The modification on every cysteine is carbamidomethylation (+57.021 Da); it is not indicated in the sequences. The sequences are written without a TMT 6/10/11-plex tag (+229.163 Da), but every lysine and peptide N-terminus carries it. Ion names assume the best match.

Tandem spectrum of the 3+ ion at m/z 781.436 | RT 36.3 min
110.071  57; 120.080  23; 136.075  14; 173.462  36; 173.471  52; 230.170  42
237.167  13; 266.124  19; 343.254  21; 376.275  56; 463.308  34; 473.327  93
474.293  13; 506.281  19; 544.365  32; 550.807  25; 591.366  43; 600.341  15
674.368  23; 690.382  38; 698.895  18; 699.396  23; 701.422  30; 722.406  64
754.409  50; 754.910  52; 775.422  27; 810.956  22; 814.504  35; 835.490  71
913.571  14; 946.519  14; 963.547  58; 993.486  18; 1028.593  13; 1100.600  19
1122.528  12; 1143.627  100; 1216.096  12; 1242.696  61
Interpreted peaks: [(376.275, "y1+"), (463.308, "y2+"), (591.366, "y3+"), (722.406, "y4+"), (835.490, "y5+"), (963.547, "y6+"), (1100.600, "y7+"), (550.807, "y7++"), (600.341, "y8++"), (343.254, "b1+"), (474.293, "b2+"), (701.422, "b4+"), (814.504, "b5+"), (913.571, "b6+"), (1028.593, "b7+"), (1143.627, "b8+"), (1242.696, "b9+"), (690.382, "b10++"), (754.409, "b11++"), (810.956, "b12++"), (946.519, "y6-NH3+"), (266.124, "int HQ"), (110.071, "imm(H)"), (230.170, "whole tag"), (754.910, "b11++ 13C")]
Proposed sequence: IMLNLVDDVHQLMQSK
Conf.: 0.99
Calculated mass: 2341.2904 Da; Explained intensity: 70%; Bonds covered: 14 of 15; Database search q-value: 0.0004; From protein: PCI domain-containing protein (CTHT_0005900, G0RY95); Taxon: Chaetomium thermophilum; Precursor neutral mass: 2341.286 Da; Residues whose order the peaks leave open: L3-N4

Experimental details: The sample derives from Thermochaetoides thermophila. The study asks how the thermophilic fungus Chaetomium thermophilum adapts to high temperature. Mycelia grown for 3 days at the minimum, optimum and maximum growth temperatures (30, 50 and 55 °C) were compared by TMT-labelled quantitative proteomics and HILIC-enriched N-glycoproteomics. The digesting enzyme was trypsin. How were the spectra acquired? On Q Exactive Plus, using HCD.